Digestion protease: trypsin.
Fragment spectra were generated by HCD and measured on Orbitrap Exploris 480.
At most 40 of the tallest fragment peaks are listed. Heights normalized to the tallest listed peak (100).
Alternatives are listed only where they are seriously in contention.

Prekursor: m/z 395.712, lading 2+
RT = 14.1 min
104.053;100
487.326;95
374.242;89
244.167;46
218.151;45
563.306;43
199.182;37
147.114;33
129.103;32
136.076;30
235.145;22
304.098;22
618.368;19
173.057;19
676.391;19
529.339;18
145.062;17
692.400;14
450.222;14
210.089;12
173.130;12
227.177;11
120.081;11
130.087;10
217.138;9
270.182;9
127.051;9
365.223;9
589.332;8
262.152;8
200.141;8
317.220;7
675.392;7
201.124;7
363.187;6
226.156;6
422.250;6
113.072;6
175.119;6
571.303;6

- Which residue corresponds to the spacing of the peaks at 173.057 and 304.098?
  The residue mass of methionine (M) is 131.040, which matches the gap of 131.041.

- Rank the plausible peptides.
  1. DGMIGVAK: firm

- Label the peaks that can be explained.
  147.114 = y1 | 218.151 = y2 | 317.220 = y3 | 374.242 = y4 | 487.326 = y5 | 244.167 = y5^2 | 618.368 = y6 | 675.392 = y7 | 173.057 = b2 | 304.098 = b3 | 129.103 = y1-H2O | 130.087 = y1-NH3 | 200.141 = y2-H2O | 201.124 = y2-NH3 | 145.062 = a2 | 270.182 = int(IGV) | 104.053 = imm(M)

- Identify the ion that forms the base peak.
  m/z 104.053, ion imm(M), the immonium ion of methionine.

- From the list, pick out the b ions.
  b2 and b3.

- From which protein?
  Rubrerythrin (C3Y92_09105, A0A4P6HKD0, Solidesulfovibrio carbinolicus), residues 32 to 39.

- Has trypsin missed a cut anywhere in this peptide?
  None present.